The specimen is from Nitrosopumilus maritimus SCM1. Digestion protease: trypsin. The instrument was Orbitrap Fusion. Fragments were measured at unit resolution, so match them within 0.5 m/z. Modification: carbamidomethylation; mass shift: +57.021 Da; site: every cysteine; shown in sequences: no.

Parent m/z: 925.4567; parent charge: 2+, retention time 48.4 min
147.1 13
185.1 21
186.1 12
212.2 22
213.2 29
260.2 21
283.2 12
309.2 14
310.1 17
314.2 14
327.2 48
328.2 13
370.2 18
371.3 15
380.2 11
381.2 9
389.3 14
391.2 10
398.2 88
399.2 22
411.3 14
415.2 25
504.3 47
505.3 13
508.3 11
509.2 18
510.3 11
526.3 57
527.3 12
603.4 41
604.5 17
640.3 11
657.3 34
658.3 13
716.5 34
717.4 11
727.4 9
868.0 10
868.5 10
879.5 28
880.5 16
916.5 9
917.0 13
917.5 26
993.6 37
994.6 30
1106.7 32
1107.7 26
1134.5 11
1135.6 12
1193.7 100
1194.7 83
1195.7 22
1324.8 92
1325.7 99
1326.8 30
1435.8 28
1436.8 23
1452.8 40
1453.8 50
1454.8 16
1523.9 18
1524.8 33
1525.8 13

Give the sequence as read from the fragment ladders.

In neutral form, the 2+ precursor at m/z 925.4567 has a mass of 1848.899 Da.

The y ladder begins at 19.018 (water plus a proton) and is read from the C-terminus:
y1 147.1: +128.1 = K/Q
y2 260.2: +113.1 = L/I
y3 389.3: +129.1 = E
y4 504.3: +115.0 = D
y5 603.4: +99.1 = V
y6 716.5: +113.1 = L/I
y7 879.5: +163.0 = Y
y8 993.6: +114.1 = N
y9 1106.7: +113.1 = L/I
y10 1193.7: +87.0 = S
y11 1324.8: +131.1 = M
y12 1452.8: +128.0 = K/Q
y13 1523.9: +71.1 = A
How far from the last y ion to MH+? 326.0 = maybe Y + Y

The b ladder begins at 1.007 (a proton) and is read from the N-terminus:
b2 213.2: +212.2 = a gap (could be D + P, or L/I + V, in either order)
b3 327.2: +114.0 = N
b4 398.2: +71.0 = A
b5 526.3: +128.1 = K/Q
b6 657.3: +131.0 = M
b(n) 1134.5: +477.2 = unidentified residues

These singly charged ions give only part of the sequence: (212.2 Da)NA(K/Q)MSLNYLVDEL(K/Q). L is written for L/I.

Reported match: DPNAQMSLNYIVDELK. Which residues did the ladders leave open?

- DP: calculated 212.080, observed 212.2
Total: 1848.893 Da calculated, 1848.899 Da from the precursor.

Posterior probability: 0.99
What each peak is: y1+ 147.1, a2+ 185.1, b2+ 213.2, y2+ 260.2, b3-H2O+ 309.2, b3-NH3+ 310.1, b3+ 327.2, a4+ 370.2, b4-H2O+ 380.2, y3+ 389.3, b4+ 398.2, b4+ isotope 399.2, y4+ 504.3, y4+ isotope 505.3, b5-H2O+ 508.3, b5-NH3+ 509.2, b5+ 526.3, b5+ isotope 527.3, y5+ 603.4, y5+ isotope 604.5, b6-NH3+ 640.3, b6+ 657.3, b6+ isotope 658.3, y6+ 716.5, y6+ isotope 717.4, b7-NH3+ 727.4, y15++ 868.0, y7+ 879.5, y7+ isotope 880.5, precursor-H2O++ 916.5, y8+ 993.6, y9+ 1106.7, y9+ isotope 1107.7, b10+ 1134.5, y10+ 1193.7, y10+ isotope 1194.7, y11+ 1324.8, y12-NH3+ 1435.8, y12-NH3+ isotope 1436.8, y12+ 1452.8, y13+ 1523.9